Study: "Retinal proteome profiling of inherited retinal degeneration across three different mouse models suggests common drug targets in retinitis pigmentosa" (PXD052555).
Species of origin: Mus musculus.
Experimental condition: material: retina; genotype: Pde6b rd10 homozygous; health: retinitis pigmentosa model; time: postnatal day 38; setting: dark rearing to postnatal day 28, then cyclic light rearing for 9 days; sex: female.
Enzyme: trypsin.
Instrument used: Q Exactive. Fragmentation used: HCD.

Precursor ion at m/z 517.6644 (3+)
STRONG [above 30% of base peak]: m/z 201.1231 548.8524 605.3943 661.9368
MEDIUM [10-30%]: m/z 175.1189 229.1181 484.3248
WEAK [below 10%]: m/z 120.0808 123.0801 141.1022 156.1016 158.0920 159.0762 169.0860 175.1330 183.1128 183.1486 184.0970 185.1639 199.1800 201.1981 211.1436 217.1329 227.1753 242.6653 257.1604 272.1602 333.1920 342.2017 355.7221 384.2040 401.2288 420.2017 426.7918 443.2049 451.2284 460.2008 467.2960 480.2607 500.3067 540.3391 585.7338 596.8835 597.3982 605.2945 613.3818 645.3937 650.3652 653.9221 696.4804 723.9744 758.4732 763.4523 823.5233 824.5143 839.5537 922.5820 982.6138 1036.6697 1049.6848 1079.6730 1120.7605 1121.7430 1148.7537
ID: DIILPFRVIPLVR - 99%
PTMs: none | Elemental formula: C75H127N19O16 | Share of listed intensity explained: 83% | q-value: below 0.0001 | Protein: AP-2 complex subunit mu (Ap2m1, P84091) | Measured neutral mass: 1549.971 Da
Annotated peaks:
120.0808,imm(F)
158.0920,y1-NH3
175.1189,y1
183.1486,internal-LP-CO
199.1800,internal-II-CO
201.1231,a2
211.1436,internal-LP
227.1753,internal-II
229.1181,b2
242.6653,y4^2+
257.1604,y2-NH3
342.2017,b3
401.2288,internal-PFR
426.7918,y7^2+
467.2960,y4-NH3
484.3248,y4
540.3391,y9-NH3^2+
548.8524,y9^2+
596.8835,y10-NH3^2+
605.3943,y10^2+
613.3818,internal-PFRVI
661.9368,y11^2+
696.4804,y6
982.6138,y8-NH3
1079.6730,y9-NH3